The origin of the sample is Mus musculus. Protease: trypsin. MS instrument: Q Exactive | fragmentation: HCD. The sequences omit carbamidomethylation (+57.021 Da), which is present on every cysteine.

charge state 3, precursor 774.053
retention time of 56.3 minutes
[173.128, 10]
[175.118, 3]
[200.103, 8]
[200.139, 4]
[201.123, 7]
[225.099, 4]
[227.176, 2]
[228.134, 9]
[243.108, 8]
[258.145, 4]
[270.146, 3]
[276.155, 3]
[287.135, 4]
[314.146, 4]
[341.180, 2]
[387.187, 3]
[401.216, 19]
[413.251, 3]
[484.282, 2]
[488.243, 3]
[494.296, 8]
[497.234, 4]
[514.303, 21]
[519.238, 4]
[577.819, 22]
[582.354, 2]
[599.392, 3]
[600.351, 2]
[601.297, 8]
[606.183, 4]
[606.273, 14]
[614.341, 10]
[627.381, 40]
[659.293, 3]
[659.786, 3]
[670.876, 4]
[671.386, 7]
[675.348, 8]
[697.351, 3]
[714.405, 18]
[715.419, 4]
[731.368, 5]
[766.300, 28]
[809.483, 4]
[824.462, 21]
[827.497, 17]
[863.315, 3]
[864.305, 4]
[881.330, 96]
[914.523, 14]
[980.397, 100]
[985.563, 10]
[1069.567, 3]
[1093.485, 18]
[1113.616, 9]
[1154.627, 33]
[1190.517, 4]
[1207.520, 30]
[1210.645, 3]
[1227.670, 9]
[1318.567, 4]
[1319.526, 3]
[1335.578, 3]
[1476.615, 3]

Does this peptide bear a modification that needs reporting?
Yes (a diglycine remnant of ubiquitin on K3).

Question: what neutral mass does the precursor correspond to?
The expression (m/z − 1.00728) × 3 evaluates to 2319.137 Da.

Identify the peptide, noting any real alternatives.
TGK(+114.04)LISLSAQNLVDCSNEEK [0.99]

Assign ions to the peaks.
173.128 -> internal IS-CO | 200.103 -> internal AQ | 200.139 -> internal NL-CO | 201.123 -> internal IS | 227.176 -> internal LI | 228.134 -> internal NL | 243.108 -> internal QN | 258.145 -> y2-H2O | 276.155 -> y2 | 287.135 -> internal SAQ | 314.146 -> internal AQN | 387.187 -> y3-H2O | 401.216 -> b3 | 413.251 -> internal GK(+114.04)L | 484.282 -> b9-H2O++ | 514.303 -> b4 | 519.238 -> y4 | 606.273 -> y5 | 614.341 -> b11++ | 627.381 -> b5 | 659.293 -> y11-H2O++ | 659.786 -> y11-NH3++ | 670.876 -> b12++ | 714.405 -> b6 | 766.300 -> y6 | 809.483 -> b7-H2O | 827.497 -> b7 | 863.315 -> y7-H2O | 864.305 -> y7-NH3 | 881.330 -> y7 | 914.523 -> b8 | 980.397 -> y8 | 985.563 -> b9 | 1093.485 -> y9 | 1113.616 -> b10 | 1190.517 -> y10-NH3 | 1207.520 -> y10 | 1210.645 -> b11-NH3 | 1227.670 -> b11 | 1318.567 -> y11-NH3 | 1335.578 -> y11 | 1476.615 -> y13-NH3

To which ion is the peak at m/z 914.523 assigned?
Identity of m/z 914.523: b8 - the first 8 residues (TGKLISLS), charge 1+.

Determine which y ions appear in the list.
y2, y4, y5, y6, y7, y8, y9, y10 and y11.

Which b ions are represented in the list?
b3, b4, b5, b6, b7, b8, b9, b10, b11 and b12.

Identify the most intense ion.
m/z 980.397 is labelled y8, which refers to the last 8 residues (VDCSNEEK), charge 1+.